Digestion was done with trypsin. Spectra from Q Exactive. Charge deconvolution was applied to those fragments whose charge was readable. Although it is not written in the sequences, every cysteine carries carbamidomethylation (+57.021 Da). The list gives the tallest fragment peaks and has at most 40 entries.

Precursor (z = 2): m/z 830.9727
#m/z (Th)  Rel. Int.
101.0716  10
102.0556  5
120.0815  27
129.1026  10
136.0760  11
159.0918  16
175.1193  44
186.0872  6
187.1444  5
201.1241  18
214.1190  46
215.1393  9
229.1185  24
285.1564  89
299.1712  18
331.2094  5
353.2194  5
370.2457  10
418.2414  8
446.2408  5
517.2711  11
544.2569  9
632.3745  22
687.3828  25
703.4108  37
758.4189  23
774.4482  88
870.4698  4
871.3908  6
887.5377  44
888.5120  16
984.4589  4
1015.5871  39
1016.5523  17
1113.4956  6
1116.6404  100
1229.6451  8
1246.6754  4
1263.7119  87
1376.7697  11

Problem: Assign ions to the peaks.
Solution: 175.1193 = y1 | 331.2094 = y3 | 418.2414 = y4 | 632.3745 = y6 | 703.4108 = y7 | 774.4482 = y8 | 887.5377 = y9 | 1015.5871 = y10 | 1116.6404 = y11 | 1263.7119 = y12 | 214.1190 = b2 | 285.1564 = b3 | 1246.6754 = y12-NH3 | 870.4698 = b8-NH3 | 186.0872 = int(NA) | 187.1444 = int(TL-CO) | 201.1241 = int(LS) | 215.1393 = int(TL) | 299.1712 = int(NAL) | 446.2408 = int(NALF) | 101.0716 = imm. Q | 120.0815 = imm. F

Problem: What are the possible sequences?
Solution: VNALFTQLAATLSGVR (prob. 99%)

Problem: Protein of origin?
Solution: Small GTP-binding protein Rab28, putative (Tb06.5F5.770, Q583N0), residues 177 to 192.

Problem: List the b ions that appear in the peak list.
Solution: b2 and b3.

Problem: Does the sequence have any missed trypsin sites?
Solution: No.